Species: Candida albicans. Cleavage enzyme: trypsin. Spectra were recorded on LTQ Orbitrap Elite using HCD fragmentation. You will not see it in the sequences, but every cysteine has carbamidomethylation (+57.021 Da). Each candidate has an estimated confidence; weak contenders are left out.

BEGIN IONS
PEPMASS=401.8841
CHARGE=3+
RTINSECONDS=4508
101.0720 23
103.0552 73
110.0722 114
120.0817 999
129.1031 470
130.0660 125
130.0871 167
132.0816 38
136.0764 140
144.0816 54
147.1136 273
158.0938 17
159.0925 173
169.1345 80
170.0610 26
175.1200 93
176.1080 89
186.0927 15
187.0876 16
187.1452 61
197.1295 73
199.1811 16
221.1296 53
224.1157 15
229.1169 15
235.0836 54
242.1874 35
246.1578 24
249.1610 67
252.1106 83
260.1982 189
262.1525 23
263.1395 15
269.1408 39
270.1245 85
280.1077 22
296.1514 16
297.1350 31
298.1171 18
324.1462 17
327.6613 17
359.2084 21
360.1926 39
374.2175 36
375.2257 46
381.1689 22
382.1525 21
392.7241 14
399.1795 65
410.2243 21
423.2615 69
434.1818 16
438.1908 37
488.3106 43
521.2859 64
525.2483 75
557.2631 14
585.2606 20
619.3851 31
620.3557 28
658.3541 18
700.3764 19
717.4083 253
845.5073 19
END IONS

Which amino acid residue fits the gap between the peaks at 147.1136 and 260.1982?
The spacing comes out at 113.0846. That corresponds to leucine or isoleucine (L/I), residue mass 113.0841.

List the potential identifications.
FNHWPVYIK
Confidence: 0.99

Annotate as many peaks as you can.
120.08 is imm F, 129.10 is y(1)-H2O, 147.11 is y(1), 260.20 is y(2), 159.09 is imm W, 130.09 is y(1)-NH3, 136.08 is imm Y, 110.07 is imm H, 252.11 is internal NH, 169.13 is internal PV-CO, 197.13 is internal PV, 423.26 is y(3), 399.18 is b(3), 360.19 is internal PVY, 438.19 is internal NHW, 242.19 is y(2)-H2O, 619.39 is y(5), 381.17 is b(3)-H2O, 382.15 is b(3)-NH3, 585.26 is b(4), 324.15 is internal HW, 296.15 is internal HW-CO, 263.14 is internal VY, 224.12 is internal NH-CO, 557.26 is a(4)